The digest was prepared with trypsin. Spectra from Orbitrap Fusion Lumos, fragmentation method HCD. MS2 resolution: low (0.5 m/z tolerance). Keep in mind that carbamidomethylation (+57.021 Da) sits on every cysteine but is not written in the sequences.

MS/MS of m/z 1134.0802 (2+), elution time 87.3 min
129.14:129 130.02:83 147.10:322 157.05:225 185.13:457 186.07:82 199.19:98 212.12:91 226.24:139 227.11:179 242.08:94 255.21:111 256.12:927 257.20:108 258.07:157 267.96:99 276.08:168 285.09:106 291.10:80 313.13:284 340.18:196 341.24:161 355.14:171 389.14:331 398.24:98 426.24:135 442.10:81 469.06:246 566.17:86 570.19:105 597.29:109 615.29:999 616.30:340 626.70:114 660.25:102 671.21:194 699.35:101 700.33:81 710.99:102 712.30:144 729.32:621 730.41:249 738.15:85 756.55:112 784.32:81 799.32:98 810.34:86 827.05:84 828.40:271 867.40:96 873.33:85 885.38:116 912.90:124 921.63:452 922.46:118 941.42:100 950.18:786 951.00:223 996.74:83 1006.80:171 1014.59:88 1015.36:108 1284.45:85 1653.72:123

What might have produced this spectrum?
ALAIGPQESKEEWVNPELEK
Reliability: 0.99

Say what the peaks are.
129.14 y1-H2O, 147.10 y1, 157.05 a2, 185.13 b2, 256.12 b3, 258.07 y2-H2O, 276.08 y2, 389.14 y3, 398.24 a5, 426.24 b5, 597.29 y5-H2O, 615.29 y5, 616.30 y5 M+1, 712.30 y6-NH3, 729.32 y6, 730.41 y6 M+1, 810.34 y7-H2O, 827.05 b15++, 828.40 y7, 867.40 b9, 921.63 y15++, 950.18 y16++, 1014.59 y8